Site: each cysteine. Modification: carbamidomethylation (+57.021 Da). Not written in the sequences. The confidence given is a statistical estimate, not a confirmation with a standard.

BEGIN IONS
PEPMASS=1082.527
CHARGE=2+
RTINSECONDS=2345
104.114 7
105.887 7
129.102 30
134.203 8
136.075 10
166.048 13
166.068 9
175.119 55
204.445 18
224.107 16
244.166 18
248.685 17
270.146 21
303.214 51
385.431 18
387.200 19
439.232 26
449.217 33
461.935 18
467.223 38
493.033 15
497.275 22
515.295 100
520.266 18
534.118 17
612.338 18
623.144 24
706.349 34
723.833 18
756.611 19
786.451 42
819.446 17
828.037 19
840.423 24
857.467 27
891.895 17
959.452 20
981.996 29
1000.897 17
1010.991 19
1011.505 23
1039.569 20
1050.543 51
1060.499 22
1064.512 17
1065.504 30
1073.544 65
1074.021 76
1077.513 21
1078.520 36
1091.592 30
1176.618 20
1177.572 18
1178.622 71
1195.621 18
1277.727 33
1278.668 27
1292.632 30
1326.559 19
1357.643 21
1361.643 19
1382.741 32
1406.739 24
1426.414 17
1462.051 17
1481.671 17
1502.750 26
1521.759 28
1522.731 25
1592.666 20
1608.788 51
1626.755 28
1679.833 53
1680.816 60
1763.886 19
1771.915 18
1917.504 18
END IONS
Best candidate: GSGPSVASDEVSSFASALPDRK, 99%
PTMs: none
Elemental formula: C91H146N26O35
Calculated monoisotopic mass: 2163.0444 Da
Explained intensity: 34%
Precursor neutral mass: 2163.039 Da
Residues the ladder does not order: G1-G3, P4-V6, E10-V11, S13-A15, S16-L18, P19-D20, R21-K22
Explained peaks: 515.295 (y4) | 1074.021 (parent-NH3++) | 1178.622 (y11) | 1073.544 (parent-H2O++) | 1679.833 (y16) | 1608.788 (y15) | 303.214 (y2) | 786.451 (y7) | 467.223 (b6-H2O) | 129.102 (y1-H2O) | 1091.592 (y10) | 981.996 (y19++) | 1521.759 (y14) | 1406.739 (y13) | 840.423 (y16++)

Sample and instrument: Recorded for this sample: run type: standard. Dissociation method: HCD. Sample: chemically synthesised peptides.